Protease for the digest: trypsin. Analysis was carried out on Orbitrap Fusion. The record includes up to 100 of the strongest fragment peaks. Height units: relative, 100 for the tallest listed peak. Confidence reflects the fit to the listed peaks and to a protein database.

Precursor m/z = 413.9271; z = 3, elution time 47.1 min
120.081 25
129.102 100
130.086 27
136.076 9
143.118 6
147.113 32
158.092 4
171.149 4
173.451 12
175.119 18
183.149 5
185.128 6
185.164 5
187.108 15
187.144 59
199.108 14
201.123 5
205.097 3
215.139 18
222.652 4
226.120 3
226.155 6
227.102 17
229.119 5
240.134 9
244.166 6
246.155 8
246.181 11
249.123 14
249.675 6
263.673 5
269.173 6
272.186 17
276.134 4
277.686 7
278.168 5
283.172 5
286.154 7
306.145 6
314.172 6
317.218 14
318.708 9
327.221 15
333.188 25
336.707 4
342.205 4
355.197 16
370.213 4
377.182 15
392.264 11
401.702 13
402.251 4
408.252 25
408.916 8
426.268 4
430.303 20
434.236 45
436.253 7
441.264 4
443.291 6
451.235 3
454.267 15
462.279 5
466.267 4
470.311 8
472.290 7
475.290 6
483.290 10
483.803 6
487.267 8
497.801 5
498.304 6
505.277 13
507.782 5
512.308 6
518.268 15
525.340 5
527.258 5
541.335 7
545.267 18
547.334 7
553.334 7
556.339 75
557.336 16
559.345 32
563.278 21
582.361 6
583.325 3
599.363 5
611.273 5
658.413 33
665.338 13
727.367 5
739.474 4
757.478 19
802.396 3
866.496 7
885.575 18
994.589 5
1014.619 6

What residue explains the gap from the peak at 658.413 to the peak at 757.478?
The gap equals 99.065 and corresponds to valine (V), which has a residue mass of 99.068.

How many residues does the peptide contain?
11 amino acid residues.

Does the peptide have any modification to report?
No modifications to list.

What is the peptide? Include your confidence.
KPEKVVELAVK
P(correct): 99%
Other contenders: n/a

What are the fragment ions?
  129.102 y1-18
  130.086 y1-17
  147.113 y1
  226.155 b2
  246.181 y2
  283.172 b5-17(2+)
  314.172 int. ELA
  317.218 y3
  342.205 int. VEL
  355.197 b3
  408.252 precursor-17(3+)
  430.303 y4
  443.291 y8(2+)
  454.267 int. PEKV
  462.279 b8(2+)
  466.267 b4-17
  483.290 b4
  497.801 b9(2+)
  541.335 y5-18
  547.334 b10(2+)
  553.334 int. PEKVV
  556.339 y10(2+)
  559.345 y5
  582.361 b5
  658.413 y6
  739.474 y7-18
  757.478 y7
  885.575 y8
  994.589 b9
  1014.619 y9